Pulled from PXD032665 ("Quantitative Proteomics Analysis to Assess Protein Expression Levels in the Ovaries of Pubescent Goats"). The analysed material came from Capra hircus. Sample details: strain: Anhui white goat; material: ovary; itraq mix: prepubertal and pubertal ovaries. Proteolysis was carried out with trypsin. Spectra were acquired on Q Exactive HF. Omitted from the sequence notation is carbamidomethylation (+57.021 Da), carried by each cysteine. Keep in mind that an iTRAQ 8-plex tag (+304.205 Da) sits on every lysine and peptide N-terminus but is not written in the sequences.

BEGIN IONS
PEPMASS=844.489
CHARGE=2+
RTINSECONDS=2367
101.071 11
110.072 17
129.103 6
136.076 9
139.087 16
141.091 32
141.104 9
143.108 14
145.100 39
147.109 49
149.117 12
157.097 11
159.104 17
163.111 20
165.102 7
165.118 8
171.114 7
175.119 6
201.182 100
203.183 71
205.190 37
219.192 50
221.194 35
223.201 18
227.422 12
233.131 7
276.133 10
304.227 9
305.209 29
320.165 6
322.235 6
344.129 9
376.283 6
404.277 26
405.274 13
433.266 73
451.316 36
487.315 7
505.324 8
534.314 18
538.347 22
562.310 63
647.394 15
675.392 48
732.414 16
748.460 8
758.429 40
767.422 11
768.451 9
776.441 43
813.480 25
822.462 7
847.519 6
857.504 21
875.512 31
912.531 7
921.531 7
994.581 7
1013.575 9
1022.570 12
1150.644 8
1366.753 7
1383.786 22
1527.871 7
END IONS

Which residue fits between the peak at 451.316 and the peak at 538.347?
The distance between the peaks is 87.031, which fits the residue mass of serine (S), 87.032.

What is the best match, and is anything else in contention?
QELTVFQSK
How sure: confident

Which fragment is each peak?
101.071,immonium Q
305.209,cleaved tag
405.274,a1
433.266,b1
451.316,y1
534.314,a2
538.347,y2
562.310,b2
647.394,a3
675.392,b3
758.429,b4-H2O
776.441,b4
813.480,y4
847.519,a5
857.504,b5-H2O
875.512,b5
912.531,y5
994.581,a6
1013.575,y6
1022.570,b6
1150.644,b7